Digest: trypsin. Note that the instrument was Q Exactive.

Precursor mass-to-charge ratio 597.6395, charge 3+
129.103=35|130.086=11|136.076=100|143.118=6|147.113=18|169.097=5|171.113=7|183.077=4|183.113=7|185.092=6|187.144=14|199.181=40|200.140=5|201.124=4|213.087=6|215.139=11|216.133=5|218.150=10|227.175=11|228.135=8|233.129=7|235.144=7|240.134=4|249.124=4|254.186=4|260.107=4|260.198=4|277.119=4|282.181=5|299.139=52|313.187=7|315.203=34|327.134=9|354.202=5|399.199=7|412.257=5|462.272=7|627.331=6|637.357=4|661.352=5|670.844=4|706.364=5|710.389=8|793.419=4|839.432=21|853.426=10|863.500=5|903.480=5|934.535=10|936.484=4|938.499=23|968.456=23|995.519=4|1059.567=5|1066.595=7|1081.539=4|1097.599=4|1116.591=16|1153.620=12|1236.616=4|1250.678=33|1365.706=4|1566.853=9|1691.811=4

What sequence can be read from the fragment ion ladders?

The neutral mass of the precursor (m/z 597.6395, 3+) is 1789.897 Da.

y series, C-terminal residue first, counted from water plus a proton (19.018):
y1 147.113: +128.095 = K
y2 218.150: +71.037 = A
y3 315.203: +97.053 = P
y4 462.272: +147.069 = F
y6 710.389: +248.117 = possibly F + T (order not shown)
y7 839.432: +129.043 = E
y8 938.499: +99.067 = V
y9 1066.595: +128.096 = K
y10 1153.620: +87.025 = S
y11 1250.678: +97.058 = P
y12 1365.706: +115.028 = D
Step from the final y ion to the whole peptide (MH+): 425.20 = an unread stretch

Sequence with mass gaps: [gap 425.20]DPSKVE[gap 248.117]FPAK.

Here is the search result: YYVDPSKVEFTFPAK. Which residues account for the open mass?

425.20 Da is YYV, whose residues add up to 425.195.
248.117 Da is FT, whose residues add up to 248.116.
Calculated mass 1789.893 Da; observed 1789.897 Da.

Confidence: 0.99
Ions assigned: {"147.113": "y1", "218.150": "y2", "315.203": "y3", "462.272": "y4", "710.389": "y6", "839.432": "y7", "938.499": "y8", "1066.595": "y9", "1153.620": "y10", "1250.678": "y11", "1365.706": "y12", "327.134": "b2", "129.103": "y1-H2O", "130.086": "y1-NH3", "200.140": "y2-H2O", "201.124": "y2-NH3", "299.139": "a2", "169.097": "int. PA", "185.092": "int. PS", "213.087": "int. DP", "216.133": "int. SK", "249.124": "int. FT", "277.119": "int. EF", "313.187": "int. PSK", "412.257": "int. PSKV", "136.076": "immonium Y"}
Probable second peptide in the scan: IILLSHGGVEINSEIAK, 3+, precursor 598.34. Ions: b2 227.175, y6 661.352, y8 903.480, y10 1059.567, y11 1116.591, y15 1566.853